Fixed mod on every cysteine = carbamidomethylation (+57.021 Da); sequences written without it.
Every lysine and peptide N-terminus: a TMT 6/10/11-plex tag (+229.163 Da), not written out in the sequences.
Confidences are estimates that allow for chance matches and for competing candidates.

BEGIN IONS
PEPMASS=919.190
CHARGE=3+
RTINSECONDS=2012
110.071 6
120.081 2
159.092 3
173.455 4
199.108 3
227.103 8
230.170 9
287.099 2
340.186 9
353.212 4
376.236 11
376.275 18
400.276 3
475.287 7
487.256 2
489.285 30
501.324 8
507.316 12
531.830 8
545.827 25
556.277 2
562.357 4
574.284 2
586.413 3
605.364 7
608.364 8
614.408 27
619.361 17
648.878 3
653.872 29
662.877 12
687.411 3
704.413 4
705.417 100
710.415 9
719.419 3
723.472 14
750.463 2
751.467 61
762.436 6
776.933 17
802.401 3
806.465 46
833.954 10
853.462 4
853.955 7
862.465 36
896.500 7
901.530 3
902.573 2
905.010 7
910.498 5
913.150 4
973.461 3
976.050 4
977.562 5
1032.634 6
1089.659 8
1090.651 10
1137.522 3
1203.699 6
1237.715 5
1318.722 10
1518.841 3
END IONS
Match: GITLHPELFSIDNGLLTPTMK
How sure: 99%
Modifications: only the fixed ones | Molecular formula: C120[13C]8H209N27[15N]2O35S | Calculated mass: 2754.5396 Da | Intensity explained: 88% | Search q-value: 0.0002 | Source protein: Long-chain-fatty-acid--CoA ligase 1 (ACSL1, P33121) | Location: 655-675 | Species: Homo sapiens | Measured neutral mass: 2754.548 Da
Peaks accounted for:
110.071  immonium H
120.081  immonium F
199.108  internal-TP
227.103  internal-PE
230.170  tag ion
287.099  internal-DNG
340.186  internal-PEL
353.212  y4(2+)
376.236  b5(2+)
376.275  y1
400.276  b2
487.256  internal-PELF
489.285  b7(2+)
501.324  b3
507.316  y2
545.827  b8(2+)
574.284  internal-PELFS
586.413  a4
608.364  y3
614.408  b4
619.361  b9(2+)
653.872  b10-H2O(2+)
662.877  b10(2+)
687.411  y4-H2O
705.417  y4
710.415  b11-H2O(2+)
719.419  b11(2+)
723.472  a5
751.467  b5
776.933  b12(2+)
806.465  y5
833.954  b13(2+)
853.462  b14-H2O(2+)
853.955  b14-NH3(2+)
862.465  b14(2+)
901.530  y6-H2O
910.498  b15-NH3(2+)
977.562  b7
1032.634  y7
1089.659  y8
1090.651  b8
1203.699  y9
1237.715  b9
1318.722  y10
1518.841  y12

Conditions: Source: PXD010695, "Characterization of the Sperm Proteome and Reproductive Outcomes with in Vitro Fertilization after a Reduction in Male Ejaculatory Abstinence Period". The sample was taken from Homo sapiens. Sample conditions: material: sperm from semen; clinical group: normal. Proteolysis: trypsin. Spectra from Orbitrap Fusion, fragmentation method HCD.